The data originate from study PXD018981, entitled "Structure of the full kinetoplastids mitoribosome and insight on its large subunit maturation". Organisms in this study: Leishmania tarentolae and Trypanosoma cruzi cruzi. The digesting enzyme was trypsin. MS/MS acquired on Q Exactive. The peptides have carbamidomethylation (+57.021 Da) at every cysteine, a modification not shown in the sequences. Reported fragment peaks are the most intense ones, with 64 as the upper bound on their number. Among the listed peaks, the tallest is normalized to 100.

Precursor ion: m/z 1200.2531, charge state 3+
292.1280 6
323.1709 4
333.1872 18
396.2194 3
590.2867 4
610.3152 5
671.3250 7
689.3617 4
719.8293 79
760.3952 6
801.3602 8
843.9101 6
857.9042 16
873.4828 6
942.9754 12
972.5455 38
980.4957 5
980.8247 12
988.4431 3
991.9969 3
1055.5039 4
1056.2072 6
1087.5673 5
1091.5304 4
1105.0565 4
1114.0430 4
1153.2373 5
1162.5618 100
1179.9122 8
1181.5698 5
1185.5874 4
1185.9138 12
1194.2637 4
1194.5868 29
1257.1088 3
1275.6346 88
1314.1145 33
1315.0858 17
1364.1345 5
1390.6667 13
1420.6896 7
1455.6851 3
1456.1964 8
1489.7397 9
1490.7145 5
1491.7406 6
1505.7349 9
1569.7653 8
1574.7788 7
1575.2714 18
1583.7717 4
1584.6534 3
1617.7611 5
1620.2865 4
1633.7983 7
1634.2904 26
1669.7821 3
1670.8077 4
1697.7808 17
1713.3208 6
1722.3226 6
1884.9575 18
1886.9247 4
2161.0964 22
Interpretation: AAYQPEMYRRGDYIPGLQVDGMDVLAVQEGTR
Match confidence: probable, 90%
Lower-ranked matches: none
PTMs: none; Chemical formula: C156H244N44O50S2; Theoretical neutral mass: 3597.7344 Da; Explained intensity: 77%; Backbone bonds with an ion: 14 of 31; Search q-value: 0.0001; Neutral mass: 3597.737 Da; Order taken from the database: A1-D12, P15-L17, G21-M22, Q28-E29, G30-R32
Identified fragments: int YQ 292.1280, y3 333.1872, y5 590.2867, int PGLQVD 610.3152, y6 689.3617, b12^2 719.8293, y7 760.3952, b13^2 801.3602, b14^2 857.9042, y8 873.4828, y18^2 942.9754, y9 972.5455, b18^2 1055.5039, y10 1087.5673, b19^2 1105.0565, b20^2 1162.5618, precursor-H2O^3 1194.2637, precursor-NH3^3 1194.5868, y12 1275.6346, b23^2 1314.1145, y13 1390.6667, b26^2 1455.6851, b26^2 isotope 1456.1964, y14 1489.7397, y28-NH3^2 1574.7788, y28-NH3^2 isotope 1575.2714, y15 1617.7611, b29^2 1633.7983, b29^2 isotope 1634.2904, b14-NH3 1697.7808, y18 1884.9575, y20 2161.0964